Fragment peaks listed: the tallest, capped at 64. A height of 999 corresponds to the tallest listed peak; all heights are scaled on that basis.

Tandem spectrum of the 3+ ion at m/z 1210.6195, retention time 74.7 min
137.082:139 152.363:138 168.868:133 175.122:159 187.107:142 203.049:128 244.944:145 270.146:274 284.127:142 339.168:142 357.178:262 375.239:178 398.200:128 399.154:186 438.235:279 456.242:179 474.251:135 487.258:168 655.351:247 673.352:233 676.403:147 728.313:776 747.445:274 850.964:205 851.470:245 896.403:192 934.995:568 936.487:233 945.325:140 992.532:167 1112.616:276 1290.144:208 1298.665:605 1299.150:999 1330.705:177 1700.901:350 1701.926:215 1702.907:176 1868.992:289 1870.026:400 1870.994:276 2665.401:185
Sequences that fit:
* SVTSVQAVYVPADDLTDPAPATTFAHLDATTVLSR - very likely, 90%
Modified residues: none; Mass error: +2.9 ppm; Bond coverage: 12 of 34; Protein: ATP synthase subunit beta, mitochondrial (ATP2, P00830); Residues: 336-370
Ion assignments: {"y(25)++": 1298.665, "y(18)++": 934.995, "y(16)": 1700.901, "y(18)": 1868.992, "PAPAT internal": 438.235, "y(10)": 1112.616, "b(3)-H2O": 270.146, "y(7)": 747.445, "b(4)-H2O": 357.178, "b(7)-H2O": 655.351, "y(16)++ M+1": 851.470, "b(7)": 673.352, "y(25)-NH3++": 1290.144, "y(16)++": 850.964, "PADD internal": 399.154, "b(5)-H2O": 456.242, "y(3)": 375.239, "y(12)": 1330.705, "y(1)": 175.122, "y(6)": 676.403, "PAD internal": 284.127, "b(2)": 187.107, "b(5)": 474.251}

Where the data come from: The sample comes from Saccharomyces cerevisiae. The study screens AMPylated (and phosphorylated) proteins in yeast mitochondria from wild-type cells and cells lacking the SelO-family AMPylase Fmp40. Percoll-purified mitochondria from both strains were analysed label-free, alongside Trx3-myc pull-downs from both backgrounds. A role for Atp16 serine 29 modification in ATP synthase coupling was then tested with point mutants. Sample details: material: mitochondria; genotype: wild type; method: Orbitrap Exploris 480, DDA positive mode. Proteolysis was carried out with trypsin. The technique used to fragment the peptides was HCD.